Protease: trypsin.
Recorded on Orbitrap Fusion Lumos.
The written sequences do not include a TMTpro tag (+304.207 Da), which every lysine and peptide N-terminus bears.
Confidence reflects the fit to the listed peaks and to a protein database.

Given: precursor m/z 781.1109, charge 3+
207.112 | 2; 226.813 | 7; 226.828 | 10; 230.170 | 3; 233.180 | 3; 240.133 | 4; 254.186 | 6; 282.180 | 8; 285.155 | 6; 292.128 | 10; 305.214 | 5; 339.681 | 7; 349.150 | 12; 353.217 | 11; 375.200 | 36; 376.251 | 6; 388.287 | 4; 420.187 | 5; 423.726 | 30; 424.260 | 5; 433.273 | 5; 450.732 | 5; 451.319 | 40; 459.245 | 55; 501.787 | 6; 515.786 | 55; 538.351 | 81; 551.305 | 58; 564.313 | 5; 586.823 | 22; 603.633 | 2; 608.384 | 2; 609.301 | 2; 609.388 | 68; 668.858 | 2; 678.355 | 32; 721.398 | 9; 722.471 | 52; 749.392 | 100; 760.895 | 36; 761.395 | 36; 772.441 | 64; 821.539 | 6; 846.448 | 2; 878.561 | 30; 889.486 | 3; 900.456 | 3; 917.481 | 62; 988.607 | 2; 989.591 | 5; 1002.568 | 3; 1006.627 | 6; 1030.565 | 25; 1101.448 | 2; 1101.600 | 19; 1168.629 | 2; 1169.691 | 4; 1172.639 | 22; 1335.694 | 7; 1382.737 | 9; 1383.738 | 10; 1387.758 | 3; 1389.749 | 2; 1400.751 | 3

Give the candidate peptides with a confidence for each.
AGMNAPAIAAYQGVLASK, probability 0.99

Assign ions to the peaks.
240.133 -> internal APA; 282.180 -> internal PAI; 285.155 -> internal QGV; 292.128 -> internal YQ; 305.214 -> cleaved tag; 349.150 -> internal YQG; 353.217 -> internal APAI; 376.251 -> b1; 420.187 -> internal AYQG; 433.273 -> b2; 451.319 -> y1; 538.351 -> y2; 564.313 -> b3; 609.388 -> y3; 678.355 -> b4; 721.398 -> a5; 722.471 -> y4; 749.392 -> b5; 821.539 -> y5; 846.448 -> b6; 878.561 -> y6; 889.486 -> a7; 900.456 -> b7-NH3; 917.481 -> b7; 988.607 -> y7-H2O; 989.591 -> y7-NH3; 1002.568 -> a8; 1006.627 -> y7; 1030.565 -> b8; 1101.600 -> b9; 1169.691 -> y8; 1172.639 -> b10; 1335.694 -> b11

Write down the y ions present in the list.
y1, y2, y3, y4, y5, y6, y7 and y8.

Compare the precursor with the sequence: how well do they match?
m/z (calc) = 781.1113; error = -0.5 ppm.

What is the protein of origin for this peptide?
Adventurous gliding motility protein U (agmU, Q6MPL7), residues 722 to 739.

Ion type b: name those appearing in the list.
b1, b2, b3, b4, b5, b6, b7, b8, b9, b10 and b11.